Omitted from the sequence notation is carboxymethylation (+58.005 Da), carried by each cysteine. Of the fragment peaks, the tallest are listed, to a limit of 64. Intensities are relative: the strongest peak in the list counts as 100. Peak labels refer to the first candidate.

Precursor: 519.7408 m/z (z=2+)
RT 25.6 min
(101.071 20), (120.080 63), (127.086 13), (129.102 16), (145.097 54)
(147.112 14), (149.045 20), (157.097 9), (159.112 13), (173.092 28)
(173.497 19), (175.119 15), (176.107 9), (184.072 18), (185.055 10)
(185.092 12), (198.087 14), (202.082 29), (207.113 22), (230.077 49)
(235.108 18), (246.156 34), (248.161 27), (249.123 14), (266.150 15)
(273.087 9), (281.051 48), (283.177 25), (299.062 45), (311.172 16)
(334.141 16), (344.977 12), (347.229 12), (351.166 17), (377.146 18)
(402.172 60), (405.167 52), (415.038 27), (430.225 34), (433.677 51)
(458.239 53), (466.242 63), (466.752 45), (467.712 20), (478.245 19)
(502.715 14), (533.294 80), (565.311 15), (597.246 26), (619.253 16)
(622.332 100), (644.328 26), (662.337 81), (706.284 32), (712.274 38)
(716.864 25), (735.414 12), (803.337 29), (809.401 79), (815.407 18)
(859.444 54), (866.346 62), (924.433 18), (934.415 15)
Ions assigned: 147.11 y1+ +K, 248.16 y2+ +T, 347.23 y3+ +V, 533.29 y5+ +GE, 662.34 y6+ +E, 809.40 y7+ +F, 924.43 y8+ +D, 230.08 b2+ +ND, 377.15 b3+ +F, 129.10 y1-H2O+, 644.33 y6-H2O+, 202.08 a2+, 334.14 internal FEG, 120.08 Imm-F
Sequence: NDFEGEVTK
Chance of being right: 99%
Other possibilities: nothing close
Formula: C44H67N11O18; Theoretical neutral mass: 1037.4666 Da; Precursor mass error: +0.5 ppm; Cleavages seen: 7 of 8; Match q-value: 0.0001

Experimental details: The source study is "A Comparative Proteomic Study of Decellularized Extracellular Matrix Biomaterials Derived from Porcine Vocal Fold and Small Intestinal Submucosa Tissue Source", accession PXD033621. Derived from Sus scrofa. The study compares the proteomes of decellularized extracellular matrix (dECM) biomaterials from two porcine tissue sources. Native vocal fold tissue, vocal fold dECM, and a commercial small intestinal submucosa dECM were each analysed in six runs. Sample conditions: material: vocal fold; treatment: native (not decellularized). Enzyme used for proteolysis: trypsin. Spectra were acquired on Orbitrap Fusion.